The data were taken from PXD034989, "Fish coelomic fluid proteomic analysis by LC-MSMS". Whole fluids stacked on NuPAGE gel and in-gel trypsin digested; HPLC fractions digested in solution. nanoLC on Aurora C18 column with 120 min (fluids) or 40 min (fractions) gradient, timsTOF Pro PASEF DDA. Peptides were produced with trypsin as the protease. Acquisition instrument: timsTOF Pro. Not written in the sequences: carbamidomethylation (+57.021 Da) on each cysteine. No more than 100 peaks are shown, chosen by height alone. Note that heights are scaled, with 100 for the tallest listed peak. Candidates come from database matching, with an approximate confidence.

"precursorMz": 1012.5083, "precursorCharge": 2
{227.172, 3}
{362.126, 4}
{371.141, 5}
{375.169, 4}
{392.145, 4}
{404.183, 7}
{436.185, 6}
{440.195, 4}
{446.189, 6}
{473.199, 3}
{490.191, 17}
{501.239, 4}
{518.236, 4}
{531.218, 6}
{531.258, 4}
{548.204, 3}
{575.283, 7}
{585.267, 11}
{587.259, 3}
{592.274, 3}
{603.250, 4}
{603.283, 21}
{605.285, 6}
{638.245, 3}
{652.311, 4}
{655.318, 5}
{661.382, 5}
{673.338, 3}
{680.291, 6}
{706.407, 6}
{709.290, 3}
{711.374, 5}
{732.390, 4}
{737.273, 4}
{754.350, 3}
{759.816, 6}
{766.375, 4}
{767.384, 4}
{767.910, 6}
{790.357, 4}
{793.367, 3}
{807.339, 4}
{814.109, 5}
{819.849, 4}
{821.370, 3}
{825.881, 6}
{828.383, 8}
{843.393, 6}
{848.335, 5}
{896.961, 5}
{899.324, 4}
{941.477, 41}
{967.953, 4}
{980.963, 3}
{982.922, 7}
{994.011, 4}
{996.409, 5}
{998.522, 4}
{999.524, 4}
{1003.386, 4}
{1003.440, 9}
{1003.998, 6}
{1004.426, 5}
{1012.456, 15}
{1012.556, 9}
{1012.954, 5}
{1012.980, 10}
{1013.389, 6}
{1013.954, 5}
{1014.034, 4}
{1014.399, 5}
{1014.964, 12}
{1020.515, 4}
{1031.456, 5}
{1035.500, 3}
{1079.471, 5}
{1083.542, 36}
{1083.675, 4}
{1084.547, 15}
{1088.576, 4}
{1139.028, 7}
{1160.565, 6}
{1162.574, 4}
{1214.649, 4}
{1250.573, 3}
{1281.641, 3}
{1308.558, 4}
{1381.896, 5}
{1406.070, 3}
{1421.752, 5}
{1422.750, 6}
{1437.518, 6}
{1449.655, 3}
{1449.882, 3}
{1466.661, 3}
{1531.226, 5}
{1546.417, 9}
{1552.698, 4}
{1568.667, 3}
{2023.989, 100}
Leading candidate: TLCDLPQLPPDVTGSPWK
Reliability: strong, 90%
Alternative assignments: nothing close
Modified residues: only the fixed ones; Elemental formula: C91H142N22O28S; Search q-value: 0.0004; From protein: Complement component C7 (c7a, A0A6P6P9D4); Position in protein: 678-695; Observed mass: 2023.002 Da
Annotated peaks:
1083.54	y10
1421.75	y13
711.37	y13²⁺
767.91	y14²⁺
375.17	b3
490.19	b4
603.28	b5
828.38	b7
941.48	b8
585.27	b5-H2O
1020.52	b9-H2O
575.28	a5
1004.00	prec-NH3²⁺
1084.55	y10 isotope
1422.75	y13 isotope